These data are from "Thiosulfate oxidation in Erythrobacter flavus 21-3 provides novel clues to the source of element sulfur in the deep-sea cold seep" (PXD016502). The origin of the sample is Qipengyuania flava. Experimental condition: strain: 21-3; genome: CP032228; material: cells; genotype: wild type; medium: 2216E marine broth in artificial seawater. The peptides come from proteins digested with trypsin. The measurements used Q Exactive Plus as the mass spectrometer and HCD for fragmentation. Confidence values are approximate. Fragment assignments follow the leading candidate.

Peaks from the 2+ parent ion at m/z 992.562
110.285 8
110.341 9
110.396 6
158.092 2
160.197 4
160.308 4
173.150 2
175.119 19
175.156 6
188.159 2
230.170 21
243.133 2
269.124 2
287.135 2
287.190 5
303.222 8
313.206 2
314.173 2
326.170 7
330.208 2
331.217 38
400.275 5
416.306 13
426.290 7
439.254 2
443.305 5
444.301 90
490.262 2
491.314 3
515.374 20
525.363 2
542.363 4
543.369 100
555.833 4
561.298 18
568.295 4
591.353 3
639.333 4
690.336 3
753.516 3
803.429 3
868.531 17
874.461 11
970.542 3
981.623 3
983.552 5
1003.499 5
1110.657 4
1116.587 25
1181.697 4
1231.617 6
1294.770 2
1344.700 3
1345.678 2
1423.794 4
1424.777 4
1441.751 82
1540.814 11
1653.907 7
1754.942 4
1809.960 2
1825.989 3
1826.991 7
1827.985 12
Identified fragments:
ion	m/z
y1-NH3	158.092
y1	175.119
tag ion	230.170
int(IE)	243.133
y2-NH3	287.135
a1	303.222
int(IEA)	314.173
int(PLD)	326.170
b1	331.217
a2	416.306
b2-H2O	426.290
int(PLDI)	439.254
b2	444.301
y4	490.262
a3	515.374
b3-H2O	525.363
b3	543.369
y5	561.298
int(PLDIE)	568.295
int(PLDIEA)	639.333
y6	690.336
y7	803.429
b6	868.531
y8	874.461
b7	981.623
precursor-H2O^2+	983.552
y9	1003.499
b8	1110.657
y10	1116.587
b9	1181.697
y11	1231.617
b10	1294.770
y12	1344.700
y13	1441.751
y14	1540.814
y15	1653.907
Likeliest peptide: (tmt)-TLVPLDIEAIEASVER - 99%
Modifications: a TMT 6/10/11-plex tag on the N-terminus; Formula: C85[13C]4H151N20[15N]O29; Bond coverage: 13 of 15; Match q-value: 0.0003